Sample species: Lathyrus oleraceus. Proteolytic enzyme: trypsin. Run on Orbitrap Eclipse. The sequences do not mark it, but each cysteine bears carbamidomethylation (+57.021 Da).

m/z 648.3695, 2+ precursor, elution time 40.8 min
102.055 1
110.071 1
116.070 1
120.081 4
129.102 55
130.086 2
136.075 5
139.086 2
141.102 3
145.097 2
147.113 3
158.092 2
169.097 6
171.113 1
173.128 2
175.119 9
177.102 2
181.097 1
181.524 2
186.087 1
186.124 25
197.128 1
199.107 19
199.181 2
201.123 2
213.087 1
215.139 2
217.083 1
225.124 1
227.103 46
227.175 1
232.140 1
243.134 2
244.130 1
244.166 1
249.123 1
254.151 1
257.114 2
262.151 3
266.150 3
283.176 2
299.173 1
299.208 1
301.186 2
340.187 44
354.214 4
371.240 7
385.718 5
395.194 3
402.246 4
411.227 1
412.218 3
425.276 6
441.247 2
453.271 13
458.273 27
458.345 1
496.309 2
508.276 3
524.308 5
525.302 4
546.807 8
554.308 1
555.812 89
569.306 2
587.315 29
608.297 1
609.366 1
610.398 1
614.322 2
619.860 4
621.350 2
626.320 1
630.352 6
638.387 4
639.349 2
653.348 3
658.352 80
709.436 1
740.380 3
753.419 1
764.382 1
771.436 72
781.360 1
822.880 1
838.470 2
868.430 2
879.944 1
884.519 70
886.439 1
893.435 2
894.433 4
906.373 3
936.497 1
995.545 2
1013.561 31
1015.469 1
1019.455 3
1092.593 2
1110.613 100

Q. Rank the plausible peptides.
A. GKPELLAESPVR
Match probability: 99%

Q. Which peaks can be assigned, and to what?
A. 102.055 [imm. E] | 158.092 [y1-NH3] | 169.097 [b2-NH3] | 175.119 [y1] | 186.124 [b2] | 197.128 [PV internal] | 199.107 [PE-CO internal] | 199.181 [LL-CO internal] | 215.139 [EL-CO internal] | 217.083 [ES internal] | 225.124 [EL-H2O internal] | 227.103 [PE internal] | 227.175 [LL internal] | 243.134 [EL internal] | 266.150 [b3-NH3] | 283.176 [b3] | 340.187 [PEL internal] | 354.214 [y3-NH3] | 371.240 [y3] | 395.194 [b4-NH3] | 411.227 [b8-NH3^2] | 412.218 [b4] | 441.247 [y4-NH3] | 453.271 [PELL internal] | 458.273 [y4] | 508.276 [b5-NH3] | 524.308 [PELLA internal] | 525.302 [b5] | 546.807 [y10-H2O^2] | 555.812 [y10^2] | 569.306 [y5-H2O] | 587.315 [y5] | 619.860 [y11^2] | 638.387 [b6] | 653.348 [PELLAE internal] | 658.352 [y6] | 753.419 [y7-H2O] | 771.436 [y7] | 838.470 [b8] | 884.519 [y8] | 995.545 [y9-H2O] | 1013.561 [y9] | 1110.613 [y10]

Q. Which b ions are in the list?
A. b2, b3, b4, b5, b6 and b8.

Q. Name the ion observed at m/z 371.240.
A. m/z 371.240 = y3; the last 3 residues (PVR), charge 1+.